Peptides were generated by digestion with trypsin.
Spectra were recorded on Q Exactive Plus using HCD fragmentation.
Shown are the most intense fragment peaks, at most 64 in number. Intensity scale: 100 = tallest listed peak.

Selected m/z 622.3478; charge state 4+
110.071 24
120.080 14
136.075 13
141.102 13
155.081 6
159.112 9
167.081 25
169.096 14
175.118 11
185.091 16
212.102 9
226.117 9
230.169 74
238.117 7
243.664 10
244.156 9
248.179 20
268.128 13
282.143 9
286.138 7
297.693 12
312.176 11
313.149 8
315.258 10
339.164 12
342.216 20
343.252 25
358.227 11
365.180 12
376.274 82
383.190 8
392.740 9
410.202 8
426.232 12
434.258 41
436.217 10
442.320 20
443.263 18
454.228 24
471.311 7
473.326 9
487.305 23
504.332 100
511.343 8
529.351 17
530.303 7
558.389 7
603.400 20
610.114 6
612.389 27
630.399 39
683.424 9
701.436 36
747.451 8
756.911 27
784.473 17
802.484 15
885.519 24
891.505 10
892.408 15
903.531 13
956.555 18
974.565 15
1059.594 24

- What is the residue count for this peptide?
  A total of 22 residues.

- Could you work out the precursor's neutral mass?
  It comes to 2485.362 Da, via (m/z − 1.00728) × 4.

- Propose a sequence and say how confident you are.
    (tmt)-LVSTATTAPPSTAPAGSGSVQK(tmt) - confident, 99%

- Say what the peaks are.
  141.102 = internal AP-CO, 167.081 = internal PS-H2O, 169.096 = internal AP, 185.091 = internal PS, 226.117 = internal PAG, 230.169 = intact tag, 244.156 = y2-NH3++, 268.128 = internal PST-H2O, 282.143 = internal PPS, 286.138 = internal PST, 313.149 = internal PAGS, 315.258 = a1, 343.252 = b1, 376.274 = y1, 383.190 = internal PPST, 442.320 = b2, 454.228 = internal PPSTA, 487.305 = y2-NH3, 504.332 = y2, 511.343 = b3-H2O, 529.351 = b3, 530.303 = y9++, 603.400 = y3, 612.389 = b4-H2O, 630.399 = b4, 683.424 = b5-H2O, 701.436 = b5, 747.451 = y5, 756.911 = y14++, 784.473 = b6-H2O, 802.484 = b6, 885.519 = b7-H2O, 891.505 = y7, 903.531 = b7, 956.555 = b8-H2O, 974.565 = b8, 1059.594 = y9

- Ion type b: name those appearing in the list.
  b1, b2, b3, b4, b5, b6, b7 and b8.

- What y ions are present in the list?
  y1, y2, y3, y5, y7, y9 and y14.

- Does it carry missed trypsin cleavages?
  No missed sites.

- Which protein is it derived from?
  Transcription initiation factor TFIID subunit 6 (Taf6, Q62311), residues 584 to 605.